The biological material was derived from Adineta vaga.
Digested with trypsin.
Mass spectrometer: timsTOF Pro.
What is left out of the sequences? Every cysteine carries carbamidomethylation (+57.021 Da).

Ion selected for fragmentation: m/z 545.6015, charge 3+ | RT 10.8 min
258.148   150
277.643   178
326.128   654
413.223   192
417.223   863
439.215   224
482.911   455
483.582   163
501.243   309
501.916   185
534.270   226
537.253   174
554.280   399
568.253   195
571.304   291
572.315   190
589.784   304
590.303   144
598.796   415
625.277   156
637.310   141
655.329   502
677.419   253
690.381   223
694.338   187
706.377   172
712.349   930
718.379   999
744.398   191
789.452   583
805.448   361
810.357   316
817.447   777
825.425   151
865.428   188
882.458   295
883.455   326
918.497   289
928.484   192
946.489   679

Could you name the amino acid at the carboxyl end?
R = arginine.

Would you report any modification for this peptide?
Nope.

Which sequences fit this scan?
1. MGHIEGQGLGAHSQGR 0.99

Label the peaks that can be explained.
b3+ (326.128) | y8++ (413.223) | b4+ (439.215) | y14+++ (482.911) | y15+++ (501.916) | y11++ (534.270) | b5+ (568.253) | y12-H2O++ (589.784) | y12++ (598.796) | b6+ (625.277) | y6-H2O+ (637.310) | y6+ (655.329) | y7-H2O+ (694.338) | y7+ (712.349) | b8+ (810.357) | y8+ (825.425) | y9-NH3+ (865.428) | y9+ (882.458) | y9+ iso1 (883.455)